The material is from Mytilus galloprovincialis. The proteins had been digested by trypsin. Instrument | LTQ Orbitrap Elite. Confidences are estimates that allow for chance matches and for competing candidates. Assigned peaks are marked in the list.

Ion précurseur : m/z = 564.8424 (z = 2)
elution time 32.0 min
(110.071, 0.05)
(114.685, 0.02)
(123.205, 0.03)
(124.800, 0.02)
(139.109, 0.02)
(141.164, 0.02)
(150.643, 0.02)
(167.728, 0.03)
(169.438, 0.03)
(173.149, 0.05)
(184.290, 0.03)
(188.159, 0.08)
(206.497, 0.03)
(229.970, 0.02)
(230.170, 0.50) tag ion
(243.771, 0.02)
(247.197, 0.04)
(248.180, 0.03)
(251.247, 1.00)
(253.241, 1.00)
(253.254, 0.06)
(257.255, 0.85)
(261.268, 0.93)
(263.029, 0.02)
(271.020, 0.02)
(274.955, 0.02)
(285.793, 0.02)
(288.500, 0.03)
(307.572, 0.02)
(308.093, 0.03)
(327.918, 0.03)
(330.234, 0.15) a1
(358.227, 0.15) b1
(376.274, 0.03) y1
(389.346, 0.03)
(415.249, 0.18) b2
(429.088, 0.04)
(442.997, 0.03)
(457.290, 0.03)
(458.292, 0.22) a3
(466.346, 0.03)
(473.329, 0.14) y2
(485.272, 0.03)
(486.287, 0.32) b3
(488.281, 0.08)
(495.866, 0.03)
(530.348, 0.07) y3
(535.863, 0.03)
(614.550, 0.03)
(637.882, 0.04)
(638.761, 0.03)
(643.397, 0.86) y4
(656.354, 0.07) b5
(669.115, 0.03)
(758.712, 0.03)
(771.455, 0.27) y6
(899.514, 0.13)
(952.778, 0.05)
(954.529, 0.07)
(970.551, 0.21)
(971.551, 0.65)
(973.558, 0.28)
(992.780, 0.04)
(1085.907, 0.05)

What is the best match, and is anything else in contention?
* [TMT6plex]-QGAP[Oxidation]GPK[TMT6plex] (high)

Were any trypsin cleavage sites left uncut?
No.

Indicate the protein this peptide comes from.
Collagen, type IV, alpha (MGAL_10B056450, A0A8B6EZ83), residues 89 to 95.